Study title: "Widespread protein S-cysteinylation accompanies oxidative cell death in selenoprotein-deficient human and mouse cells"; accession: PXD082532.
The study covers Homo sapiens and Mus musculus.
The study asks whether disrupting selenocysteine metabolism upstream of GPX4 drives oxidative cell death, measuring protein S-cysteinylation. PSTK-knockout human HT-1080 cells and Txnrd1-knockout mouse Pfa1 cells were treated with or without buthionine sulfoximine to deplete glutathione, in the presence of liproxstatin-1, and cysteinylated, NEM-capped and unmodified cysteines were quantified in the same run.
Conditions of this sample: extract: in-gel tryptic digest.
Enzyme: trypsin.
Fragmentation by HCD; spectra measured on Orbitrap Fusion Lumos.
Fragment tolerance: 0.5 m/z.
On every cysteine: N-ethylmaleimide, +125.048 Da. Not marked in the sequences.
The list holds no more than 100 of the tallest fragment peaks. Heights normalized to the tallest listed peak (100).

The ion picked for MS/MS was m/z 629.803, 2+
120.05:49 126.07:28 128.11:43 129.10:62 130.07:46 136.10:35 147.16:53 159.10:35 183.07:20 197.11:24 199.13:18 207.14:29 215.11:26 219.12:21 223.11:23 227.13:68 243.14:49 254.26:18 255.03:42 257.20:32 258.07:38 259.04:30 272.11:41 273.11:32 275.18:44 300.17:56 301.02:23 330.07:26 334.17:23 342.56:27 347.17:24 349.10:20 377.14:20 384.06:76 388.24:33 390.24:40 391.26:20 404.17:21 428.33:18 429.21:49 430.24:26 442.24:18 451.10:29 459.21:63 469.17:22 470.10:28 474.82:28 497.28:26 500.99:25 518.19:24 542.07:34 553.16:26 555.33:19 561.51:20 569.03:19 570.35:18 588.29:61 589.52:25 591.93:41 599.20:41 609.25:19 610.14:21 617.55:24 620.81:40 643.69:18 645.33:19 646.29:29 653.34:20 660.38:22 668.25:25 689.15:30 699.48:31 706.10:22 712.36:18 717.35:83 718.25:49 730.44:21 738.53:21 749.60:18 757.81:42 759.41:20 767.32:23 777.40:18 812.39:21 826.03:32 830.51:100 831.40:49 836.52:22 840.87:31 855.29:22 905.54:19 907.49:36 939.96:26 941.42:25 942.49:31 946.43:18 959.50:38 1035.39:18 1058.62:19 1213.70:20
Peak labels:
y1	147.16
y2	275.18
y3	388.24
y4	459.21
y5	588.29
y6	717.35
y7	830.51
y8	959.50
b2	300.17
b3	429.21
y1-H2O	129.10
y2-H2O	257.20
y4-NH3	442.24
y5-H2O	570.35
b5-H2O	653.34
a2	272.11
precursor-H2O++	620.81
y6 isotope	718.25
y7 isotope	831.40
Sequence: CAELEEALQK - 0.99
Elemental formula: C53H87N13O20S | Calculated mass: 1257.5911 Da | Backbone bonds with an ion: 8 of 9 | Precursor neutral mass: 1257.591 Da